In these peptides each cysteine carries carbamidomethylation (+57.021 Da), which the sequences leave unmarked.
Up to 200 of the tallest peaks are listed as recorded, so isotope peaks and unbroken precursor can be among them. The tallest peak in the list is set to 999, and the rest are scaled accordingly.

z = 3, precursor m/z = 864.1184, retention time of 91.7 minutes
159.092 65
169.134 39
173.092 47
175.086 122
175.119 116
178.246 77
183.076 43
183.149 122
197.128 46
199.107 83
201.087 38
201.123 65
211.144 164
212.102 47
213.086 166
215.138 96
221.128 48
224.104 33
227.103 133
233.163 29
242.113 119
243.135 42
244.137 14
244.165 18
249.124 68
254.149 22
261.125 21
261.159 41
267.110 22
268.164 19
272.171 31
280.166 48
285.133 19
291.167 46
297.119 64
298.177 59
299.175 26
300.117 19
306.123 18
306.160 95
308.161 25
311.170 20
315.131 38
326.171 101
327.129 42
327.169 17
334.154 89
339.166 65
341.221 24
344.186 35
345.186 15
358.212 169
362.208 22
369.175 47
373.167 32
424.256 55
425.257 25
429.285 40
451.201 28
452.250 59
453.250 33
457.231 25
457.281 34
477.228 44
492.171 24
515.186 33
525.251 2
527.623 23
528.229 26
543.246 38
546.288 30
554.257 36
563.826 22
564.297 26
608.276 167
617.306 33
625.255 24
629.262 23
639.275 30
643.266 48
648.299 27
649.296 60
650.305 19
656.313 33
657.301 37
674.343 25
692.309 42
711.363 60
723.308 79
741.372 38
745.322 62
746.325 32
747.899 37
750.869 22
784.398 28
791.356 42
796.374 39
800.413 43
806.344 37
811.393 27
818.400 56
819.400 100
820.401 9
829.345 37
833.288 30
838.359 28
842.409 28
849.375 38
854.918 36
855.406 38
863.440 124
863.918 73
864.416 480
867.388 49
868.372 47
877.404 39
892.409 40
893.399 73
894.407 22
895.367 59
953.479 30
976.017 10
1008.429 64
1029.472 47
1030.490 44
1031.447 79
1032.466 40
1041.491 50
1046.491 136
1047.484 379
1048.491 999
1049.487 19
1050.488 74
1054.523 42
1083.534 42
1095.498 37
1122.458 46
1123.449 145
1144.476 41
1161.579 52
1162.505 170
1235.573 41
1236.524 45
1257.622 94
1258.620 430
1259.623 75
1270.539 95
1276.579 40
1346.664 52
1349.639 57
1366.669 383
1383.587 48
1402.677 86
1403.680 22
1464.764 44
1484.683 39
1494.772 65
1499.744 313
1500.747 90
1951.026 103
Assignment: EANPDIPLFVKPNTTEIFNTTTK, 90%
Modified residues: none
Formula: C117H184N28O38
Theoretical neutral mass: 2589.3326 Da
Share of listed intensity explained: 10%
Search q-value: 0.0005
Precursor neutral mass: 2589.333 Da
Stretches of unproven order: E1-A2, P4-I6, P7-V10, P12-T14, E16-I17, N19-K23
Fragment assignments:
564.297  y5
711.363  y6
953.479  y8
1054.523  y9
1366.669  y12
1494.772  y13
747.899  y13(2+)
1951.026  y17
976.017  y17(2+)
201.087  b2
315.131  b3
546.288  y5-H2O
1349.639  y12-NH3
183.076  b2-H2O
297.119  b3-H2O
173.092  a2

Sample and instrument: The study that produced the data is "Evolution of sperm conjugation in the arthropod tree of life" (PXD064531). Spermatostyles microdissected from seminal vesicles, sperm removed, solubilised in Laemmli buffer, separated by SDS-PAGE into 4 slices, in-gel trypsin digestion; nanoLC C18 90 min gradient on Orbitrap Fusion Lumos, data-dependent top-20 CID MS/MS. Experimental condition: organism: Cuerna striata; material: spermatostyles (pooled from several males); extract: SDS-PAGE gel slice, in-gel tryptic digest; fraction: gel slice 2. Peptides were produced with trypsin as the protease. The instrument in this experiment was Orbitrap Fusion Lumos.